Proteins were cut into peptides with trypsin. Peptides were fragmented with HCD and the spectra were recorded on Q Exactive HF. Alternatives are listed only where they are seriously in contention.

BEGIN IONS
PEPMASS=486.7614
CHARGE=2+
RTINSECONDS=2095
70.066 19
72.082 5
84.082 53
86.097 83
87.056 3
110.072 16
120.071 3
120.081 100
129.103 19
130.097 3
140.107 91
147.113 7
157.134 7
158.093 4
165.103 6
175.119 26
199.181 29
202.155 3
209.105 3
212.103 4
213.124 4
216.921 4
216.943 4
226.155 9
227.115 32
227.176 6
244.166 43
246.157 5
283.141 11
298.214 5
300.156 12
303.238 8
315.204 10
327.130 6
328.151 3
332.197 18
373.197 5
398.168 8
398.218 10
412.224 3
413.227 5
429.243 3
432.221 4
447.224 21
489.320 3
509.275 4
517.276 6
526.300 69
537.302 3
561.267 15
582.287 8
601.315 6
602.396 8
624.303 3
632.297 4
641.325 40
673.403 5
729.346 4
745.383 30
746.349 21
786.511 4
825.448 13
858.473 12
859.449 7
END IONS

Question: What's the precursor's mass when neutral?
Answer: 971.508 Da, which is the difference m/z − 1.00728 multiplied by 2.

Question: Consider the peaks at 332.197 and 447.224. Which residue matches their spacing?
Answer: The distance between the peaks is 115.027, which fits the residue mass of aspartate (D), 115.027.

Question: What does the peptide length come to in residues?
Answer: The peptide is 8 residues long.

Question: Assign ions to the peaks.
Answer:
m/z 147.113: y1
m/z 244.166: y2
m/z 315.204: y3
m/z 429.243: y4
m/z 526.300: y5
m/z 641.325: y6
m/z 825.448: y7
m/z 413.227: y7++
m/z 332.197: b2
m/z 447.224: b3
m/z 129.103: y1-H2O
m/z 226.155: y2-H2O
m/z 412.224: y4-NH3
m/z 509.275: y5-NH3
m/z 624.303: y6-NH3
m/z 283.141: int PNA
m/z 327.130: int DPN
m/z 398.168: int DPNA
m/z 70.066: Imm-P
m/z 84.082: Imm-K-NH3
m/z 87.056: Imm-N
m/z 120.081: Imm-F

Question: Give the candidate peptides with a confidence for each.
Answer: FK(prop)DPNAPK (confidence 0.90)

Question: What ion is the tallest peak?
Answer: m/z 120.081 is Imm-F: the immonium ion of phenylalanine.

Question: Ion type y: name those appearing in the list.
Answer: y1, y2, y3, y4, y5, y6 and y7.

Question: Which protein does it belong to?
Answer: High mobility group protein B1 (HMGB1, P09429), residues 89 to 96 (shared; other genes: 2).